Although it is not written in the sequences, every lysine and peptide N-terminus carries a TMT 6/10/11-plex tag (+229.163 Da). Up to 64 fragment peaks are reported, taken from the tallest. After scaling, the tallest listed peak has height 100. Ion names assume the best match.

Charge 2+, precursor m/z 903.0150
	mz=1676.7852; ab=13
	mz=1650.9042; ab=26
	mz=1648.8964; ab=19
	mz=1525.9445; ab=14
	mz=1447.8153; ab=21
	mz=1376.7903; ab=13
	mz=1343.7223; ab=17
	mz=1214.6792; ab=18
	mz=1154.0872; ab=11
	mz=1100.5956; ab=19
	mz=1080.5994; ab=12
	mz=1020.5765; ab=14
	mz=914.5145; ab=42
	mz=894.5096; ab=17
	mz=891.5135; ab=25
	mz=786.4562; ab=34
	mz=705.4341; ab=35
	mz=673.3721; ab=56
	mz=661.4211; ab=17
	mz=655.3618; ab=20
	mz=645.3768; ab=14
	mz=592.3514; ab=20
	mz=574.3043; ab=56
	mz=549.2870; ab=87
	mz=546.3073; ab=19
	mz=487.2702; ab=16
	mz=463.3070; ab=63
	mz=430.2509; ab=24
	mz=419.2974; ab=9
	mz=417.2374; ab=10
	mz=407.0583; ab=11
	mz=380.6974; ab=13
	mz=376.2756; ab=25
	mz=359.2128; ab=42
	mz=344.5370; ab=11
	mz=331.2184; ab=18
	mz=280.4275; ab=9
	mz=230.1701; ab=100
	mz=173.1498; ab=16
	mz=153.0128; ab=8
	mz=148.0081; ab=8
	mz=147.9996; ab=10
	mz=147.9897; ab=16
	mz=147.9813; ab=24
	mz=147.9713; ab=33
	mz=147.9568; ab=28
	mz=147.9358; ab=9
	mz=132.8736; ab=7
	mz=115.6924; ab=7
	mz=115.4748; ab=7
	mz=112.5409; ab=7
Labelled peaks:
| m/z | ion |
|---|---|
| 230.1701 | cleaved tag |
| 463.3070 | y2 |
| 673.3721 | b5 |
| 574.3043 | b4 |
| 914.5145 | b7 |
| 359.2128 | b1 |
| 705.4341 | y4 |
| 786.4562 | b6 |
| 891.5135 | y5 |
| 376.2756 | y1 |
| 430.2509 | b2 |
| 592.3514 | y3 |
| 655.3618 | b5-H2O |
| 546.3073 | a4 |
| 1100.5956 | b8 |
| 331.2184 | a1 |
| 487.2702 | b3 |
| 645.3768 | a5 |
Proposed peptides: {"EAGSVLQWLESK": 0.99}
PTMs: only the fixed ones
Monoisotopic mass: 1804.0136 Da
Share of listed intensity explained: 54%
Species: Canis lupus
Neutral mass: 1804.015 Da
Order not shown by the fragments: none

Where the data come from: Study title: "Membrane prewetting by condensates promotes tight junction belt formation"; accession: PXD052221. The sample comes from Canis lupus familiaris. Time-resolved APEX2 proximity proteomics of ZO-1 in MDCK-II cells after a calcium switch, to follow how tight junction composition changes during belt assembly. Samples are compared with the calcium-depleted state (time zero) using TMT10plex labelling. The sample: strain: MDCK-II. Proteins were proteolysed with trypsin. Measurements were performed with Orbitrap Fusion Lumos as the instrument.